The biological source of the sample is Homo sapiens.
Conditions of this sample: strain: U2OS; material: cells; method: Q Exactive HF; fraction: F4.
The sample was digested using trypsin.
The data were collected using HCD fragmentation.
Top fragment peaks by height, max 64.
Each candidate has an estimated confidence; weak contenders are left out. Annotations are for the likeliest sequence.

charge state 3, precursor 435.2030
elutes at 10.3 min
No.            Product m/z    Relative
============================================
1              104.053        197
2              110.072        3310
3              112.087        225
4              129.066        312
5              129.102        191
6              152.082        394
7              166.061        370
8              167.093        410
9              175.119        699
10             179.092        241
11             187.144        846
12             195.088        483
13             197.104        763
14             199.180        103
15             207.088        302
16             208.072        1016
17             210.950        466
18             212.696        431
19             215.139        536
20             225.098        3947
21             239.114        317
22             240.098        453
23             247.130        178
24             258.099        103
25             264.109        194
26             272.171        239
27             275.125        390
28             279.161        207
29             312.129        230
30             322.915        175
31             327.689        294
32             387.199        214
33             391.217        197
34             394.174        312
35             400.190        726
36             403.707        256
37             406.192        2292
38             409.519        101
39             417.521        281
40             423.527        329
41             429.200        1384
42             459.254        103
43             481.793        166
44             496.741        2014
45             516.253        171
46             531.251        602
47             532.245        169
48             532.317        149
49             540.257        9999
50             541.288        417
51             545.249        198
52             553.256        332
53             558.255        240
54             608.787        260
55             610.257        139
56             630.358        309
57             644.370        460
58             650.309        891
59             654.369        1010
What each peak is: y(1) +R at 175.119, y(3) +AC[Carbamidomethyl] at 406.192, y(4) +F at 553.256, y(5) +P at 650.309, y(6)++ +R at 403.707, y(8)++ +GE at 496.741, y(9)++ +S at 540.257, y(10)++ +H at 608.787, b(2) +SH at 225.098, b(3) +S at 312.129, y(9)-H2O++ at 531.251, b(2)-H2O at 207.088, a(2) at 197.104, prec-H2O+++ at 429.200, Imm-H at 110.072, Imm-R-NH3 at 112.087
Call: SHSGERPFAC[Carbamidomethyl]R [0.99]
Calculated monoisotopic mass: 1302.5888 Da; Error: -1.2 ppm; Bond coverage: 8 of 10; Residues the ladder does not order: G4-E5, A9-C10